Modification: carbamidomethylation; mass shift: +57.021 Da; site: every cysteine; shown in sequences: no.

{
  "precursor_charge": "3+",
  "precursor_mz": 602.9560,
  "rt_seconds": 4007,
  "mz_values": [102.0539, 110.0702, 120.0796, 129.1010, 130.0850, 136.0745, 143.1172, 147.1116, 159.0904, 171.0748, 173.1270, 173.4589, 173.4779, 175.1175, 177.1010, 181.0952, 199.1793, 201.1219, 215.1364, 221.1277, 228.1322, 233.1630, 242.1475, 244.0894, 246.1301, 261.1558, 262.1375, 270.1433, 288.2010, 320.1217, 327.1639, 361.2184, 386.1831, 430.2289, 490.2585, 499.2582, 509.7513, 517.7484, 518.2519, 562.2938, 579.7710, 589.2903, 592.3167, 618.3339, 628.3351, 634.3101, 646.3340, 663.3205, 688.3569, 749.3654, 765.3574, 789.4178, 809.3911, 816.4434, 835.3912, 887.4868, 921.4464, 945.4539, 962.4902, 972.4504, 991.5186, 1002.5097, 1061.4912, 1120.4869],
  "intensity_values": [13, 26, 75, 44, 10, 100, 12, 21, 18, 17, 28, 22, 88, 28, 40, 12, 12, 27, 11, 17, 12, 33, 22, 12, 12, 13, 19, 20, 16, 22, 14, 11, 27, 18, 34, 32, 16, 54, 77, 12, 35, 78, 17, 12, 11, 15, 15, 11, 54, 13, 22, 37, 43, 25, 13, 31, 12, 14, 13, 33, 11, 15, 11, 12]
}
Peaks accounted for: {"Y immonium": 136.0745, "y6": 589.2903, "y5": 518.2519, "F immonium": 120.0796, "y7": 688.3569, "y1-H2O": 129.1010, "b6": 809.3911, "b7": 972.4504, "b4": 499.2582, "b3": 386.1831, "H immonium": 110.0702, "y1": 147.1116, "y2": 262.1375, "a2": 221.1277, "b5": 646.3340, "y8": 835.3912, "a5": 618.3339, "int(VAG)": 228.1322, "y1-NH3": 130.0850}
Peptide: TFHIFYYM(+15.99)VAGAQDK
Reliability: 99%
Alternatives: none in contention
Mods: oxidation on M8 | Chemical formula: C85H119N19O23S | Calculated monoisotopic mass: 1805.8447 Da | Explained intensity: 43% | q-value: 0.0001

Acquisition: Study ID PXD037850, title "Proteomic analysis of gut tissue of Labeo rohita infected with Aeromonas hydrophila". This sample is of Labeo rohita origin. Enzymatic digestion was performed using trypsin. Instrument and fragmentation method: Orbitrap Fusion, HCD.